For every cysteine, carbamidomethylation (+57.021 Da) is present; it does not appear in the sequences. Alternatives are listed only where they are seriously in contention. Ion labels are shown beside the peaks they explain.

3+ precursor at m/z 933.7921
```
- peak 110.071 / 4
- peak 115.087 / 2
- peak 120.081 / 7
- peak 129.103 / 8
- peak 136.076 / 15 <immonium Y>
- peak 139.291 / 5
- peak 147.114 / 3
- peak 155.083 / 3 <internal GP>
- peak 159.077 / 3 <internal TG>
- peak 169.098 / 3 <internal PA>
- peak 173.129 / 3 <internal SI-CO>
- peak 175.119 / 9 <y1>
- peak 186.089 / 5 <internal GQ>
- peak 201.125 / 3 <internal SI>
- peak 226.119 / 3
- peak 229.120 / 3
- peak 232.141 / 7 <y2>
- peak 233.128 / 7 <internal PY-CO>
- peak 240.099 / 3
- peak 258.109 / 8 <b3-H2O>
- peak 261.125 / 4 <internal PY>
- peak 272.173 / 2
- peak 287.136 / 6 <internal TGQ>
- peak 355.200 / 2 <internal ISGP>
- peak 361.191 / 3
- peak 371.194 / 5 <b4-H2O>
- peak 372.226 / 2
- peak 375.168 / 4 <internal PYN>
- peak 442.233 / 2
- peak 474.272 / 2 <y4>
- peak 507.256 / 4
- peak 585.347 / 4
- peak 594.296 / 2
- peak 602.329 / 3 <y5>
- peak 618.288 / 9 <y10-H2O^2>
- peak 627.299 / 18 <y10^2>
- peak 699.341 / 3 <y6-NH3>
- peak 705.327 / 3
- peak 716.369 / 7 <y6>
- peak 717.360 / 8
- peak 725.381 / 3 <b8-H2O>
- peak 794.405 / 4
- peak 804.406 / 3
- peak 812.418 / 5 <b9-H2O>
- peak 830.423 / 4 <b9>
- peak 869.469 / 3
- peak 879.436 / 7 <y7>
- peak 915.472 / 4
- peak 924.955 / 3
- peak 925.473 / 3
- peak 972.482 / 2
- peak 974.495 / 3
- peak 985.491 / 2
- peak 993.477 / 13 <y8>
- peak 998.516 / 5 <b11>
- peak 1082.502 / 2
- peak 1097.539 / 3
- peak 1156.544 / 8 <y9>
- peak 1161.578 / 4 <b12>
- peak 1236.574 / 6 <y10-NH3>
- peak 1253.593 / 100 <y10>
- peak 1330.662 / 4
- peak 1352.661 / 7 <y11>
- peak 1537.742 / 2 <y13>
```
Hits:
#1 TSSISGPLSPAYTGQVPYNYNQLEGR (prob. 0.99)
Modifications: none
Monoisotopic mass: 2798.3511 Da
Mass error: +1.2 ppm
Source protein: Isoform 2 of Spectrin beta chain, non-erythrocytic 1 (SPTBN1, Q01082-3)
Position in protein: 6-31

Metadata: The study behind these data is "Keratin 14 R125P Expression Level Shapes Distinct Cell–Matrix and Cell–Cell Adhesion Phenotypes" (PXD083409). Organism of origin: Homo sapiens. The sample: material: integrin adhesion complexes from keratinocytes; time: 72 h culture; extract: DTBP-crosslinked integrin adhesion complex isolation, in-gel trypsin digestion. The digestion used trypsin. Instrument of acquisition: Q Exactive HF.